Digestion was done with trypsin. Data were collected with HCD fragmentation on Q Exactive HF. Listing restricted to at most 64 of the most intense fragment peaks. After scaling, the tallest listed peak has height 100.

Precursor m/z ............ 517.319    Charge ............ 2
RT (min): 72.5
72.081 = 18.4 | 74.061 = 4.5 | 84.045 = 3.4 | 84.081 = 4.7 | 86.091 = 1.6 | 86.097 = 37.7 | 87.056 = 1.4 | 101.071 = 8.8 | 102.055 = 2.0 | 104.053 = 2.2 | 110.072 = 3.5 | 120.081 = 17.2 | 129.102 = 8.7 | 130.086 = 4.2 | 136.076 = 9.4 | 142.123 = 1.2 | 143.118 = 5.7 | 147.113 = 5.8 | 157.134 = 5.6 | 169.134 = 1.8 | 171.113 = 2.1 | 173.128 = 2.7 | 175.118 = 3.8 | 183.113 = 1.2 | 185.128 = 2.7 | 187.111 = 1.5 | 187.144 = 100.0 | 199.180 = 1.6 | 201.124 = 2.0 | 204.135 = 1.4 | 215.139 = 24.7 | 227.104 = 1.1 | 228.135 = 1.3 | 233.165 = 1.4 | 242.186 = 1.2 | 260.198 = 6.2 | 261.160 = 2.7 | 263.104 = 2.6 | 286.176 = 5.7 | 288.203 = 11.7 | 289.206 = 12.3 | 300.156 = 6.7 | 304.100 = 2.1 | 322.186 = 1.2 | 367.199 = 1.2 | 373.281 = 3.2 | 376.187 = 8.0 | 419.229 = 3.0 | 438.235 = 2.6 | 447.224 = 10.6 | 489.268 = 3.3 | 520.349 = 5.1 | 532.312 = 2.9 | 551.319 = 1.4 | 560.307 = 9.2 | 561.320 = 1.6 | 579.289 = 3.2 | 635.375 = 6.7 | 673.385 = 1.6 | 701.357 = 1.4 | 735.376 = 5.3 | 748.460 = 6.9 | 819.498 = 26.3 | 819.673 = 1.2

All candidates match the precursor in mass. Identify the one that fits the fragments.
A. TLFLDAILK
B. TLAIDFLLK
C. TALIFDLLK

Option B: TLAIDFLLK.

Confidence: 0.99
Fragment assignments:
- 147.113: y1
- 260.198: y2
- 373.281: y3
- 520.349: y4
- 635.375: y5
- 748.460: y6
- 819.498: y7
- 215.139: b2
- 286.176: b3
- 129.102: y1-H2O
- 130.086: y1-NH3
- 242.186: y2-H2O
- 74.061: a1
- 187.144: a2
- 157.134: internal LA-CO
- 185.128: internal LA
- 233.165: internal FL-CO
- 261.160: internal FL
- 263.104: internal DF
- 300.156: internal AID
- 376.187: internal IDF
- 447.224: internal AIDF
- 489.268: internal IDFL
- 84.081: immonium K-NH3
- 86.097: immonium L/I
- 120.081: immonium F